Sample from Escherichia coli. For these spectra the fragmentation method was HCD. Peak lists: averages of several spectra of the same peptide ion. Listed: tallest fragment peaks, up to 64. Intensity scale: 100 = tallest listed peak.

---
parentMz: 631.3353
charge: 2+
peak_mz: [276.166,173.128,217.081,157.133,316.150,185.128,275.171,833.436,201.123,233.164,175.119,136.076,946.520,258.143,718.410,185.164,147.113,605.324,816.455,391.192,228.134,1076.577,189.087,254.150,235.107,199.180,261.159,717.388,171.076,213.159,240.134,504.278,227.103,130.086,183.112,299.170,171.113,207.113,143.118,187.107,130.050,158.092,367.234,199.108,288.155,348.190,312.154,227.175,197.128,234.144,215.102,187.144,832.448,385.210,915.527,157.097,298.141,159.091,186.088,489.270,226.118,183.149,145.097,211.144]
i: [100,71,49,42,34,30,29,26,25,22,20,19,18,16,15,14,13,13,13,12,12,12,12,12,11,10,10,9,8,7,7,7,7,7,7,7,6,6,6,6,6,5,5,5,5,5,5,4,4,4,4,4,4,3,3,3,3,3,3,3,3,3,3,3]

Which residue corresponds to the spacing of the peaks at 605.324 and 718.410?
The spacing of 113.086 matches leucine or isoleucine (L/I), whose residue mass is 113.084.

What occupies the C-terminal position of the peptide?
Arginine, R.

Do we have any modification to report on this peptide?
Yes, namely deamidation on N9.

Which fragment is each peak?
y1	175.119
y2	276.166
y3	391.192
y4	504.278
y5	605.324
y6	718.410
y7	833.436
y8	946.520
b2	217.081
b3	316.150
y1-NH3	158.092
b3-H2O	298.141
a2	189.087
a3	288.155

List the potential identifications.
TDVLDLTIN(+0.98)TR
ID confidence: 99%

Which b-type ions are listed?
b2 and b3.

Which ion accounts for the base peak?
m/z 276.166 represents y2, namely the last 2 residues (TR), charge 1+.

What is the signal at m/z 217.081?
The peak at m/z 217.081 is the ion b2, which here means the first 2 residues (TD), charge 1+.

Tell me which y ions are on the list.
y1, y2, y3, y4, y5, y6, y7 and y8.